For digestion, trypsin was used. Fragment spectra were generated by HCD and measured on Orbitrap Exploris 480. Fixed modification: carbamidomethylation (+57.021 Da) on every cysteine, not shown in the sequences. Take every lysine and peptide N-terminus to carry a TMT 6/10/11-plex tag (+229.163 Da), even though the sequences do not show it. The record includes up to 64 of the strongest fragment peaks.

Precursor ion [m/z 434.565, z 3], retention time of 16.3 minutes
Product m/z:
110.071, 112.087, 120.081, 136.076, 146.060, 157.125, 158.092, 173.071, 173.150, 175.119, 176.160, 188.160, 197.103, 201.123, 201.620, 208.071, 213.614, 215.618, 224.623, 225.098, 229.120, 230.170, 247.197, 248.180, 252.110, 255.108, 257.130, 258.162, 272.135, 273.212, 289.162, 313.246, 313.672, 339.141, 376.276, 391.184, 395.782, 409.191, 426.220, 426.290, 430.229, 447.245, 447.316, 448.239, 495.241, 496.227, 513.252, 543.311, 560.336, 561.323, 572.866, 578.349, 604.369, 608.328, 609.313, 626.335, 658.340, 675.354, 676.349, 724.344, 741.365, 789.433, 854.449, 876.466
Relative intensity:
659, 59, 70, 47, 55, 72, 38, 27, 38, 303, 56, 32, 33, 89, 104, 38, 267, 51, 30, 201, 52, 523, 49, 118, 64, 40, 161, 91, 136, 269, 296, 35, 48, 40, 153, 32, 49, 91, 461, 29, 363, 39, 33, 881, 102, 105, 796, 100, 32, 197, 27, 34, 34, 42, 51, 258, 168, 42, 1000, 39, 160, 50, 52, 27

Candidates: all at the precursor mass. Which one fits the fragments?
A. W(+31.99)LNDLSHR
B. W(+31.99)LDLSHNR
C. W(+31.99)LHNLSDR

Choice B, W(+31.99)LDLSHNR. Series b and y, matched ions: 6 for A, 15 for B and 5 for C.

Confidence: high
Annotated peaks: y1 +R 175.12 | y2 +N 289.16 | y3 +H 426.22 | y3²⁺ 213.61 | y4 +S 513.25 | y4²⁺ 257.13 | y5 +L 626.34 | y5²⁺ 313.67 | y6 +D 741.37 | y7 +L 854.45 | b1 +W(+31.99) 448.24 | b2 +L 561.32 | b3 +D 676.35 | b4 +L 789.43 | b5 +S 876.47 | y1-NH3 158.09 | y2-NH3 272.14 | y3-NH3 409.19 | y4-H2O 495.24 | y4-NH3 496.23 | y5-H2O 608.33 | y5-NH3 609.31 | y6-NH3 724.34 | b2-H2O 543.31 | b3-H2O 658.34 | internal-SH-CO 197.10 | internal-LS 201.12 | internal-SH 225.10 | internal-LD 229.12 | internal-HN 252.11 | internal-SHN 339.14 | imm. H 110.07 | imm. R-NH3 112.09 | whole tag 230.17